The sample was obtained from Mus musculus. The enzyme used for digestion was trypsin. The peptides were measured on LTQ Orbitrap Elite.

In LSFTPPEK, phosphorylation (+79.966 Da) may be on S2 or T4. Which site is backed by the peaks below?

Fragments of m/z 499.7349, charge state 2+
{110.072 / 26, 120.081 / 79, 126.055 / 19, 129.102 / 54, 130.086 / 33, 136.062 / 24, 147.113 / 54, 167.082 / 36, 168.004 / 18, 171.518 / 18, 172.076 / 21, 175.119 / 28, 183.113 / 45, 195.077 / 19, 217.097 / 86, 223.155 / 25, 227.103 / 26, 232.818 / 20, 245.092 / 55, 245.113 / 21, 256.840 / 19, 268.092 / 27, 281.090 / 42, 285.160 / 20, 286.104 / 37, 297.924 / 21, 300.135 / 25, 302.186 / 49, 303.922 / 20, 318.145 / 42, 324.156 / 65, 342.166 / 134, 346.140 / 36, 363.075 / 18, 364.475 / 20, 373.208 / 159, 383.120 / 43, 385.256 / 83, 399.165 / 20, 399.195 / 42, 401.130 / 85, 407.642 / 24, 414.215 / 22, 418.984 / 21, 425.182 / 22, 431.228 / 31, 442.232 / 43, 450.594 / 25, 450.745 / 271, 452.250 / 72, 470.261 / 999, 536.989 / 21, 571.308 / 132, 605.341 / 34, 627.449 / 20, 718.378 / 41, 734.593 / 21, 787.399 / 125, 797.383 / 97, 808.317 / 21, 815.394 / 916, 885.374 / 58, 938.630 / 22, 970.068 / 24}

The peptide is LS(ph)FTPPEK; the site is S2. The assignment to S2 agrees with b2 at 281.090, y5 at 571.308 and y6 at 718.378, while the assignment to T4 does not.

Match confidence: almost certain, 99%
Peak annotations: 470.261 = y4 | 450.745 = precursor-98^2+ | 373.208 = y3 | 571.308 = y5 | 787.399 = y7-98 | 120.081 = immonium F | 452.250 = y4-18 | 324.156 = int(PPE) | 885.374 = y7 | 129.102 = y1-18 | 147.113 = y1 | 183.113 = b2-98 | 281.090 = b2 | 718.378 = y6 | 130.086 = y1-17 | 431.228 = b4-98 | 227.103 = int(PE)